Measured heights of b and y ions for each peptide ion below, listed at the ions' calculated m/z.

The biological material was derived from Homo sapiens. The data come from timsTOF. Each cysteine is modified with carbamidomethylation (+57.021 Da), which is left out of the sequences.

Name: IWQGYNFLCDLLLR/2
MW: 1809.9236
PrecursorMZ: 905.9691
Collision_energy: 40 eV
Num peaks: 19
288.203 75 y2
300.171 71 b2
401.287 59 y3
428.229 70 b3
485.251 63 b4
514.371 91 y4
629.398 100 y5
648.314 74 b5
762.357 65 b6
789.429 50 y6
902.513 97 y7
909.425 23 b7
1022.509 52 b8
1049.581 55 y8
1163.624 36 y9
1297.567 23 b10
1326.688 70 y10
1383.709 36 y11
1410.651 79 b11

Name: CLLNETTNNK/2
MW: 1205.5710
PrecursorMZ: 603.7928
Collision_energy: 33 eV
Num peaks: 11
274.122 50 b2
375.199 56 y3
387.206 56 b3
476.246 72 y4
577.294 100 y5
630.292 28 b5
706.337 24 y6
820.380 48 y7
933.464 86 y8
1046.548 63 y9
1060.473 41 b9

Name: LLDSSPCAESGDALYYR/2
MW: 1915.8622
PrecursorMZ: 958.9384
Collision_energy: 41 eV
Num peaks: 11
342.202 98 b3
501.246 54 y3
516.266 80 b5
613.319 79 b6
614.330 100 y4
685.367 63 y5
800.394 64 y6
1060.462 44 b10
1144.527 57 y10
1401.610 48 y12
1575.674 49 y14

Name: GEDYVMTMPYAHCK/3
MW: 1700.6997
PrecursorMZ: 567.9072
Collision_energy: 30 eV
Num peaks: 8
388.181 46 y6 2+
465.162 99 b4
569.746 100 y9 2+
700.812 71 y11 2+
775.356 61 y6
906.396 100 y7
1007.444 72 y8
1138.484 81 y9

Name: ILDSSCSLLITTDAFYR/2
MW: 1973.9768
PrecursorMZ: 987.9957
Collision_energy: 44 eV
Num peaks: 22
338.182 29 y2
342.202 49 b3
429.234 67 b4
485.251 29 y3
516.266 14 b5
556.288 42 y4
671.315 17 y5
676.297 22 b6
763.329 29 b7
772.362 48 y6
873.410 47 y7
876.413 95 b8
986.494 100 y8
989.497 79 b9
1099.578 55 y9
1102.581 28 b10
1203.629 16 b11
1212.662 19 y10
1299.694 26 y11
1459.725 30 y12
1490.741 19 b14
1546.757 17 y13

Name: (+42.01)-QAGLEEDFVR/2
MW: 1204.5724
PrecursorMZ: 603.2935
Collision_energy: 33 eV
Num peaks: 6
299.135 100 b3
412.219 55 b4
665.325 40 y5
794.368 35 y6
907.452 55 y7
964.473 55 y8

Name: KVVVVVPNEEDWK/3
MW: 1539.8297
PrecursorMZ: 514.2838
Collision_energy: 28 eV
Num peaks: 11
333.192 25 y2
426.307 52 b4
448.219 22 y3
459.204 83 y7 2+
525.376 75 b5
577.262 61 y4
624.444 21 b6
706.304 35 y5
820.347 28 y6
917.400 100 y7
1016.468 20 y8

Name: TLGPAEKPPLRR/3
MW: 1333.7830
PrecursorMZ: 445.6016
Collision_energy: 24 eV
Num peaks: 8
215.139 25 b2
448.277 56 y7 2+
483.796 46 y8 2+
532.322 56 y9 2+
560.833 100 y10 2+
617.375 87 y11 2+
638.410 24 y5
966.584 22 y8

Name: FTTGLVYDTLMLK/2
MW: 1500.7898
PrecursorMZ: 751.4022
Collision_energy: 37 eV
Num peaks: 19
249.123 47 b2
260.197 44 y2
350.171 37 b3
391.237 15 y3
407.193 81 b4
504.321 43 y4
520.277 53 b5
605.369 100 y5
619.345 34 b6
720.396 59 y6
782.408 33 b7
883.459 98 y7
897.435 22 b8
982.528 98 y8
1095.612 19 y9
1152.633 28 y10
1253.681 26 y11
1354.729 17 y12
1355.692 25 b12

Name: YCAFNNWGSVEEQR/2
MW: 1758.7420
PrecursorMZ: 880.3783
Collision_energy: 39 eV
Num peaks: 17
303.178 43 y2
324.101 100 b2
395.138 83 b3
432.220 76 y3
542.207 22 b4
561.263 78 y4
656.250 31 b5
660.331 36 y5
747.363 67 y6
770.293 38 b6
804.385 55 y7
956.372 20 b7
990.464 27 y8
1104.507 92 y9
1199.494 17 b10
1218.550 37 y10
1436.655 44 y12

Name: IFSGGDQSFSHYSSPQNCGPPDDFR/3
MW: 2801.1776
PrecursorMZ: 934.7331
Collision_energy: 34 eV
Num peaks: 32
261.160 50 b2
322.187 33 y2
348.192 100 b3
373.677 60 y6 2+
402.188 37 y7 2+
552.241 19 y4
577.262 44 b6
651.780 71 y11 2+
695.296 49 y12 2+
705.320 39 b7
707.307 48 b13 2+
746.347 21 y6
792.352 28 b8
803.368 27 y7
863.379 42 b16 2+
920.400 28 b17 2+
932.389 39 y16 2+
963.399 35 y8
1000.416 29 b18 2+
1026.453 19 b10
1028.926 57 b19 2+
1049.440 35 y18 2+
1077.442 24 y9
1077.453 21 b20 2+
1183.493 59 b22 2+
1199.493 38 y21 2+
1205.500 26 y10
1228.004 28 y22 2+
1241.006 64 b23 2+
1271.520 40 y23 2+
1326.575 33 b12
1345.054 29 y24 2+

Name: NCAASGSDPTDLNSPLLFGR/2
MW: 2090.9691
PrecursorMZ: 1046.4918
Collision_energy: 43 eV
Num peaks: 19
275.081 81 b2
346.118 61 b3
379.209 24 y3
417.155 48 b4
492.293 55 y4
504.187 33 b5
648.241 66 b7
702.430 40 y6
763.268 100 b8
789.462 41 y7
903.505 50 y8
961.368 38 b10
1016.589 100 y9
1076.395 24 b11
1189.479 41 b12
1303.522 48 b13
1329.716 69 y12
1444.743 60 y13
1531.775 23 y14